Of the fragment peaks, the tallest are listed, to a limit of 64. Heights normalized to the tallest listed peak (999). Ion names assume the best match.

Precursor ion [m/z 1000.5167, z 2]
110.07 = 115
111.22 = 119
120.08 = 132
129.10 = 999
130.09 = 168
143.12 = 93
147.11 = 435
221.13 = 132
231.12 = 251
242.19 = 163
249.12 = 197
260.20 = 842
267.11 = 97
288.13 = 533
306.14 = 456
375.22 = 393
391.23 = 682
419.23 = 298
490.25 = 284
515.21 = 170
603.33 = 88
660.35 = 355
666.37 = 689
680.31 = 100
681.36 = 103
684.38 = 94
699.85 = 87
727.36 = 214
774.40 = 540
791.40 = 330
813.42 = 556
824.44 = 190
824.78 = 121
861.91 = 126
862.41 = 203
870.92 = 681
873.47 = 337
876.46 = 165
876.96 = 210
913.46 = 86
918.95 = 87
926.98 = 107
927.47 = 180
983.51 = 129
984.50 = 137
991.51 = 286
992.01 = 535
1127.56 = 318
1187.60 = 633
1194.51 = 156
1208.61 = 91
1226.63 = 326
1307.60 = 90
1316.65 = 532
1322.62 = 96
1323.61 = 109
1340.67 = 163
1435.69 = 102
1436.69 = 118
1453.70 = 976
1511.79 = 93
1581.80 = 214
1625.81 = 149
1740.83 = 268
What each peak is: y1 +K at 147.11, y2 +I at 260.20, y3 +D at 375.22, y4 +D at 490.25, y5 +L at 603.33, y6 +G at 660.35, y7 +N at 774.40, y8 +V at 873.47, y10 +WQ at 1187.60, y11 +E at 1316.65, y12 +H at 1453.70, y12++ at 727.36, y13 +K at 1581.80, y13++ at 791.40, y15++ +GI at 876.46, y16++ +T at 926.98, b2 +FT at 249.12, b3 +G at 306.14, b4 +I at 419.23, b6 +KH at 684.38, b7 +E at 813.42, b9 +WQ at 1127.56, b10 +V at 1226.63, b11 +N at 1340.67, b14 +GLD at 1625.81, b15 +D at 1740.83, b15++ at 870.92, b16++ +I at 927.47, y1-H2O at 129.10, y1-NH3 at 130.09, y2-H2O at 242.19, y9-H2O at 983.51, y9-NH3 at 984.50, y12-H2O at 1435.69, b3-H2O at 288.13, b6-H2O at 666.37, b10-H2O at 1208.61, b15-H2O++ at 861.91, b15-NH3++ at 862.41, b16-NH3++ at 918.95, a2 at 221.13, a4 at 391.23, parent-H2O++ at 991.51, parent-NH3++ at 992.01, internal HE at 267.11, imm(H) at 110.07, imm(F) at 120.08, y15++ 13C at 876.96, y12-H2O 13C at 1436.69
ID: FTGIKHEWQVNGLDDIK
Confidence: 0.99
Runners-up: none close
PTMs: none
Calculated monoisotopic mass: 1999.0163 Da
Mass error: +1.3 ppm
Explained intensity: 89%
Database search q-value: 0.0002
Protein: Cofilin-2 (CFL2, Q9Y281)
Position in protein: 128-144
Neutral mass: 1999.019 Da

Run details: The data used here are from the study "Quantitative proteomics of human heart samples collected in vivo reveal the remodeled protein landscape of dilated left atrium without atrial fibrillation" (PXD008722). The sample derives from Homo sapiens. The sample: material: right atrium biopsy; clinical group: mitral valve regurgitation; fraction: 11. The enzyme used for digestion was trypsin. Which instrument and fragmentation? Q Exactive and HCD.